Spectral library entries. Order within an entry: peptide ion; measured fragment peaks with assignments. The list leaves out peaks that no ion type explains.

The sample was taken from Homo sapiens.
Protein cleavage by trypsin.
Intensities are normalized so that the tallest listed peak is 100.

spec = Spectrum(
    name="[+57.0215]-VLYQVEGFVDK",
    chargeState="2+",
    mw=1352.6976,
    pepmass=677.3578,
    MZ=np.array([1084.54,242.19,565.30,921.47,793.41,270.18,1197.62,904.45,361.21,694.35,244.13,668.35,433.25,561.30,262.14,292.13,534.26,903.45]),
    int=np.array([100,42,37,32,25,20,20,12,10,8,6,6,6,5,5,5,4,4]),
    label=["y9","a2","y5","y8","y7","b2","y10","y8-NH3","y3","y6","y2-H2O","prec-H2O²⁺","b3","b4","y2","YQ internal","y9-NH3²⁺","y8-H2O"]
)
How sure: very likely